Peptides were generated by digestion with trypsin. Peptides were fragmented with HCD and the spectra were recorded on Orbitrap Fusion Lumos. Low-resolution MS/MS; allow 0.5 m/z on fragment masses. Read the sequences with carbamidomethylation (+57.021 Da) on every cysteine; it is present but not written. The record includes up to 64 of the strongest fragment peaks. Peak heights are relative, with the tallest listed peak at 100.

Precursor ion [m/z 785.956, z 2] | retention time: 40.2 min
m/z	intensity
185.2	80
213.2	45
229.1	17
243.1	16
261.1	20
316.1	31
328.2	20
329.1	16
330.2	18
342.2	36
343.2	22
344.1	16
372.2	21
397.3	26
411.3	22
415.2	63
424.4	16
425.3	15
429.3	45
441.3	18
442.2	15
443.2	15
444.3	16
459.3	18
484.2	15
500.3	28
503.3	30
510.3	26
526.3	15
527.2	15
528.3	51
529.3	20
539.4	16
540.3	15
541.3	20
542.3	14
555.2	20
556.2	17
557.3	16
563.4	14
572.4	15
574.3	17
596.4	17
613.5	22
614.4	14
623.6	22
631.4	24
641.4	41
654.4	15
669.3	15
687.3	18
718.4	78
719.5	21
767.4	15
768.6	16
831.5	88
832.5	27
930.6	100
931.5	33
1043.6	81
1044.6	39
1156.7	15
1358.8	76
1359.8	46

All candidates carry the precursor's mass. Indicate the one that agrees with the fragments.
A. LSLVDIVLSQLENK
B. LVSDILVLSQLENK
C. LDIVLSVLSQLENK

LVSDILVLSQLENK, listed as B.

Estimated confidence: 0.99
Matched peaks: 261.1: y2, 503.3: y4, 631.4: y5, 718.4: y6, 831.5: y7, 930.6: y8, 1043.6: y9, 1156.7: y10, 1358.8: y12, 213.2: b2, 415.2: b4, 528.3: b5, 641.4: b6, 243.1: y2-H2O, 372.2: y3-H2O, 397.3: b4-H2O, 510.3: b5-H2O, 185.2: a2, 500.3: a5, 613.5: a6, 529.3: b5+i, 719.5: y6+i, 832.5: y7+i, 931.5: y8+i, 1044.6: y9+i, 1359.8: y12+i